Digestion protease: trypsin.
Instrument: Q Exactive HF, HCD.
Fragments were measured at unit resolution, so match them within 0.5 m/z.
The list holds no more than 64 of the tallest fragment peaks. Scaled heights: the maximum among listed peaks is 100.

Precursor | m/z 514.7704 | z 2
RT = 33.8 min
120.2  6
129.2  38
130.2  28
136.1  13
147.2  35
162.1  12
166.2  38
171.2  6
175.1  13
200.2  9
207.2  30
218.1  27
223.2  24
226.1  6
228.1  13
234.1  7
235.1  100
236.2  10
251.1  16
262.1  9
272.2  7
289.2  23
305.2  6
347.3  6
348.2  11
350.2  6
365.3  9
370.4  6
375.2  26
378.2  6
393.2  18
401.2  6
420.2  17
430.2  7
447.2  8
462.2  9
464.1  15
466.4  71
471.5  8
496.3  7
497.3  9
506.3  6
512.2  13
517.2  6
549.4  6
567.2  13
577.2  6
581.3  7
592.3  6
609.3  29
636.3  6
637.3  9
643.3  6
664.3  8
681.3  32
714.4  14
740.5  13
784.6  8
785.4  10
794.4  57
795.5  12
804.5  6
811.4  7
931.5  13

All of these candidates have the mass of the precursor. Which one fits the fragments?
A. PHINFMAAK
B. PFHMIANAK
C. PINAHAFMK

Final answer: A, PHINFMAAK.

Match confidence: firm
Matched peaks:
147.2: y1
218.1: y2
289.2: y3
420.2: y4
567.2: y5
681.3: y6
794.4: y7
931.5: y8
466.4: y8^2
235.1: b2
348.2: b3
462.2: b4
609.3: b5
305.2: b5^2
740.5: b6
811.4: b7
129.2: y1-18
200.2: y2-18
272.2: y3-17
549.4: y5-18
664.3: y6-17
592.3: b5-17
207.2: a2
581.3: a5
120.2: immonium F
795.5: y7 13C